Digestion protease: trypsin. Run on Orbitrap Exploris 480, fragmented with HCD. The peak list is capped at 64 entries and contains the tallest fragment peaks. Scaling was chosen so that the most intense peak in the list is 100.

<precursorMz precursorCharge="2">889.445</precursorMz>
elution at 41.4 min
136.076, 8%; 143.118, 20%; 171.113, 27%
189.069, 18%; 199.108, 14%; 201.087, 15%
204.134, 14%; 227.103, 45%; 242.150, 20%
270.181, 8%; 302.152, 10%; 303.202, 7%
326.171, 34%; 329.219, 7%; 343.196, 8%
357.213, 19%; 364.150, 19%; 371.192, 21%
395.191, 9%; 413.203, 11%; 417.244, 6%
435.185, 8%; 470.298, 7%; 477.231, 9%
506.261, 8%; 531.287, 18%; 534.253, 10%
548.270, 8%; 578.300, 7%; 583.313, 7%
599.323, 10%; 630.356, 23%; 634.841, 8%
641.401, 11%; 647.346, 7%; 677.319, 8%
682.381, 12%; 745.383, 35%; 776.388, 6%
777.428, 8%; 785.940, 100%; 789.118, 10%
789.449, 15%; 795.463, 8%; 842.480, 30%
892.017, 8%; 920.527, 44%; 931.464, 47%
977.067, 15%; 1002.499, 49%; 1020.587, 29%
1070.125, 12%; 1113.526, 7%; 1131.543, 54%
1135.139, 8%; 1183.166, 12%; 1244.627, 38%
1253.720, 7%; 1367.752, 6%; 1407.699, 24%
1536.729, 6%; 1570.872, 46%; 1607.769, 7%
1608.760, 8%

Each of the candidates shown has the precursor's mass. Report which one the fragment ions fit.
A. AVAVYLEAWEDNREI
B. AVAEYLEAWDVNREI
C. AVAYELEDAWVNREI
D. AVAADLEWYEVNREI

B: AVAEYLEAWDVNREI. Matching the b and y ions to the spectrum gives 6 for A, 17 for B, 13 for C and 7 for D.

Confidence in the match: 99%
Peak labels: immonium Y (136.08) | a2 (143.12) | b2 (171.11) | b3 (242.15) | a4 (343.20) | internal AEY (364.15) | b4 (371.19) | y3 (417.24) | internal AEYL (477.23) | a5 (506.26) | y4 (531.29) | b5 (534.25) | y5 (630.36) | b6 (647.35) | y6 (745.38) | b7 (776.39) | y7 (931.46) | y8 (1002.50) | y9-H2O (1113.53) | y9 (1131.54) | y10 (1244.63) | y11 (1407.70) | y12 (1536.73) | y13 (1607.77) | y13+i (1608.76)
Another precursor seems to contribute: MGLPEVSLGVIPGYGGTQRLPQLVGK, 3+, precursor 889.50. Ions: b2 (189.07) | y2 (204.13) | b3 (302.15) | y3 (303.20) | y6 (641.40) | y15 (1570.87)